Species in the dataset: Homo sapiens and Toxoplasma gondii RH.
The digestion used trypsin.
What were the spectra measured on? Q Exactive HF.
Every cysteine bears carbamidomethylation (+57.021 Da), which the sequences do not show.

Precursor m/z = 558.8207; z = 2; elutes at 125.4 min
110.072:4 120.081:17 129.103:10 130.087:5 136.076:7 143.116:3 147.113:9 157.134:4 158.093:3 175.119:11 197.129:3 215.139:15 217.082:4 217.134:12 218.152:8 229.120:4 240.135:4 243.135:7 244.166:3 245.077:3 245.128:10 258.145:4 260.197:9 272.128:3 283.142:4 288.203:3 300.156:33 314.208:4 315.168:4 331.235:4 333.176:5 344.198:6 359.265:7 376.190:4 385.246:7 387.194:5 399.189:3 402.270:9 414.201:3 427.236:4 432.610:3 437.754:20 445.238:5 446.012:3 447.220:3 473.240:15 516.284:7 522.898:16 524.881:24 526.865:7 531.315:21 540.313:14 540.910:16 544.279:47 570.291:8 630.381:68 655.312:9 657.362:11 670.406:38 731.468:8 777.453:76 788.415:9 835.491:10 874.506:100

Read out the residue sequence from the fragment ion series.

A precursor at m/z 558.8207 with charge 2+ means a neutral mass of 1115.627 Da.

From the C-terminus, the y series, with water plus one proton (19.018) as its origin:
y1 147.113: +128.095 = K
y2 218.152: +71.039 = A
y3 331.235: +113.083 = L/I
y4 402.270: +71.035 = A
y5 531.315: +129.045 = E
y6 630.381: +99.066 = V
y7 777.453: +147.072 = F
y8 874.506: +97.053 = P
Interval from the last y ion to the full peptide (MH+): 242.13 = tentatively E + L/I, or K + N, order unknown

Reading, N- to C-terminus: <242.13>PFVEALAK (unresolved stretches are given as masses). L is written for L/I.

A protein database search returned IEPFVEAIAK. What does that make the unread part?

The gap of 242.13 is IE, calculated 242.127.
Calculated mass 1115.623 Da; observed 1115.627 Da.

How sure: very strong
Peak annotations: 147.113 [y1], 218.152 [y2], 331.235 [y3], 402.270 [y4], 531.315 [y5], 630.381 [y6], 777.453 [y7], 874.506 [y8], 437.754 [y8²⁺], 243.135 [b2], 129.103 [y1-H2O], 130.087 [y1-NH3], 314.208 [y3-NH3], 385.246 [y4-NH3], 215.139 [a2], 217.134 [internal PF-CO], 229.120 [internal VE], 245.128 [internal PF], 300.156 [internal VEA], 344.198 [internal PFV], 376.190 [internal FVE], 473.240 [internal EPFV], 544.279 [internal PFVEA], 657.362 [internal PFVEAI], 120.081 [F immonium]